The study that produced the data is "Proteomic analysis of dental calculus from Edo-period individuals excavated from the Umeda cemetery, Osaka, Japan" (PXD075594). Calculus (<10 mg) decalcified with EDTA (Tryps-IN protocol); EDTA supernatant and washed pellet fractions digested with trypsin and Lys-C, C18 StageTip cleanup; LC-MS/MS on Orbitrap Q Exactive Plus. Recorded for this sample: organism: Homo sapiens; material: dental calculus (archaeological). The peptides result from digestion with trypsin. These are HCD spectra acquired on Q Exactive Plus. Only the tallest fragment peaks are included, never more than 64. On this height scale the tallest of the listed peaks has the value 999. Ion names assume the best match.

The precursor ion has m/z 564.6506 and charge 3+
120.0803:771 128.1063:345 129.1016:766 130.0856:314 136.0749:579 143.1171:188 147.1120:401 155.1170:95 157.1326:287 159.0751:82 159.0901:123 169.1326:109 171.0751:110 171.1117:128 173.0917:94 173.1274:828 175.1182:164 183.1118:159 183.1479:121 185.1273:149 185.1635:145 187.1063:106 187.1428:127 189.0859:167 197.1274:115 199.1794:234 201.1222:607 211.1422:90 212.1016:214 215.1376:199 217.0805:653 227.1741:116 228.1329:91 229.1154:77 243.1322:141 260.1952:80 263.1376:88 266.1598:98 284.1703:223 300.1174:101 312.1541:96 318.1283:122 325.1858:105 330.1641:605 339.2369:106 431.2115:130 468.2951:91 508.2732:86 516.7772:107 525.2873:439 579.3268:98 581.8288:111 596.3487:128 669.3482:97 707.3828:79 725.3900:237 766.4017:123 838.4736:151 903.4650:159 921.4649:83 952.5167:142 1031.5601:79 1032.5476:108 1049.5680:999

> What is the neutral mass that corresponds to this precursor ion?
That works out to 1690.930 Da: (m/z − 1.00728) × 3.

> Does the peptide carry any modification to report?
Yes. Present: deamidation on Q10.

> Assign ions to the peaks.
m/z 147.1120: y_1 +K
m/z 284.1703: y_2 +H
m/z 468.2951: y_4 +AL
m/z 596.3487: y_5 +Q
m/z 725.3900: y_6 +Q[Deamidated]
m/z 838.4736: y_7 +L
m/z 952.5167: y_8 +N
m/z 1049.5680: y_9 +P
m/z 525.2873: y_9²⁺
m/z 581.8288: y_10²⁺ +L
m/z 201.1222: b_2 +VT
m/z 129.1016: y_1-H2O
m/z 130.0856: y_1-NH3
m/z 266.1598: y_2-H2O
m/z 579.3268: y_5-NH3
m/z 1032.5476: y_9-NH3
m/z 516.7772: y_9-NH3²⁺
m/z 183.1118: b_2-H2O
m/z 173.1274: a_2
m/z 300.1174: TSE-H2O internal
m/z 312.1541: SEL-H2O internal
m/z 318.1283: TSE internal
m/z 325.1858: LPN internal
m/z 330.1641: SEL internal
m/z 431.2115: TSEL internal

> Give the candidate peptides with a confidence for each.
VTSELLPNLQ[Deamidated]QALHK [0.95]

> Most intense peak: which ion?
m/z 1049.5680: y_9, the last 9 residues (PNLQQALHK), charge 1+.

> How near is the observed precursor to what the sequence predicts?
From the calculated m/z, 564.6491, an error of +2.7 ppm follows.

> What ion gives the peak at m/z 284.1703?
m/z 284.1703 represents y_2, namely the last 2 residues (HK), charge 1+.